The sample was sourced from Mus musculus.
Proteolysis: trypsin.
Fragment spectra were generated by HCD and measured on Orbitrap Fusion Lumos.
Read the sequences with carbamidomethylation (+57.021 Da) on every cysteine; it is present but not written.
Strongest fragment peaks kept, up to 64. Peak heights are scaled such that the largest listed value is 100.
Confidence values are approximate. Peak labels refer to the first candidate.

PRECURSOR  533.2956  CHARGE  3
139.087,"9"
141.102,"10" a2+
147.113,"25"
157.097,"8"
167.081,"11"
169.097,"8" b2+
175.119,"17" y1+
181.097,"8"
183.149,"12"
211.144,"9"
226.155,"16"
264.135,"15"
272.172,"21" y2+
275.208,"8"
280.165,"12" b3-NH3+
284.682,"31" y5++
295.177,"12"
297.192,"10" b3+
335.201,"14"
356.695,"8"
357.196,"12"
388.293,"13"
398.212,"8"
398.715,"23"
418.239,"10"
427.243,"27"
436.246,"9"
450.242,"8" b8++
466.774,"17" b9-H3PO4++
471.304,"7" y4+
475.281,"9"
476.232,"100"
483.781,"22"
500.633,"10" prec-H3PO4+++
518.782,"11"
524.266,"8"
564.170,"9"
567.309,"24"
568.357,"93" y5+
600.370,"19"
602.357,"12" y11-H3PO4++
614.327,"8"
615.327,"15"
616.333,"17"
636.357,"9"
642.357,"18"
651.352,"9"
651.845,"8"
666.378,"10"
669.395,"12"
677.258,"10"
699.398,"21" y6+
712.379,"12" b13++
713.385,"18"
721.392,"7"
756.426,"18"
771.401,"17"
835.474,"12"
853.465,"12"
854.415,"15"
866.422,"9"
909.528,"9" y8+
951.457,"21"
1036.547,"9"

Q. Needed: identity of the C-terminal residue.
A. It is arginine (R).

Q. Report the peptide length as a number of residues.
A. A total of 14 residues.

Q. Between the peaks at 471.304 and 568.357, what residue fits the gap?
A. They sit 97.053 apart, and that matches proline (P) (residue mass 97.053).

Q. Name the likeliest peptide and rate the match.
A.
* PAKPKS(+79.97)PLMPAKPR (confidence 99%)

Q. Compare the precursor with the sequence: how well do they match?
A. We calculate m/z 533.2931, so the error is +4.7 ppm.

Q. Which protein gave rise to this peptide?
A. Myelin-associated oligodendrocyte basic protein (Mobp, Q9D2P8), residues 93 to 106.